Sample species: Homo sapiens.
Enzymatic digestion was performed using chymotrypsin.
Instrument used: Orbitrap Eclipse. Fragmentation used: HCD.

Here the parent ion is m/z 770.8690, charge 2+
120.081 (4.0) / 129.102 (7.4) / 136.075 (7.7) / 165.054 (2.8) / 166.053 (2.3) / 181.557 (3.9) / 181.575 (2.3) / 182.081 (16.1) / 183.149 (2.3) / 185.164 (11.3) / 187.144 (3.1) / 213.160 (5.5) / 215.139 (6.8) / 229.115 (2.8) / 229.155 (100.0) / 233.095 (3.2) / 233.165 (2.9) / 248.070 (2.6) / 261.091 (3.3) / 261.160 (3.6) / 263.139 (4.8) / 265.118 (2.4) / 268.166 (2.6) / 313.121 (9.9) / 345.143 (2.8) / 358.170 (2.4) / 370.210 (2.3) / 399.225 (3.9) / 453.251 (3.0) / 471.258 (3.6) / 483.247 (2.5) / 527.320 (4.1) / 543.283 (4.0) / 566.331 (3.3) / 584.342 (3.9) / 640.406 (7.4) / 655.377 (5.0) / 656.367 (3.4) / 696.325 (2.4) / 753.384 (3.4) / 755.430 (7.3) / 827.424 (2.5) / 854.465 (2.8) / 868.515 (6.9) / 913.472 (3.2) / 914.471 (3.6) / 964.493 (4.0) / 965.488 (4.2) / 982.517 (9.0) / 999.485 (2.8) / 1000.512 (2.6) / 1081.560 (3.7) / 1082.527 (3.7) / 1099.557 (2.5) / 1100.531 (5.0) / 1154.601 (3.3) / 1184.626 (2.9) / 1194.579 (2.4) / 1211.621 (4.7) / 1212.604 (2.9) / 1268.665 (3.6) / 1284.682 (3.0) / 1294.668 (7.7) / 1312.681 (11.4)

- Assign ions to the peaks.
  {"y(1) +Y": 182.081, "y(2) +M": 313.121, "b(2) +LT": 215.139, "b(5) +AGQ": 471.258, "b(6) +L": 584.342, "b(7) +A": 655.377, "b(10) +GNS": 913.472, "b(11) +S": 1000.512, "b(3)-H2O": 268.166, "b(5)-H2O": 453.251, "b(6)-H2O": 566.331, "b(12)-H2O": 1081.560, "a(2)": 187.144, "internal TAGQ": 358.170, "internal AGQL": 370.210, "imm Y": 136.075, "b(10) iso1": 914.471}

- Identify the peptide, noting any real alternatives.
  LTAGQLAGNSSVEMY [0.99]

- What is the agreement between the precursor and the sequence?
  Computed m/z 770.8692, giving -0.3 ppm error.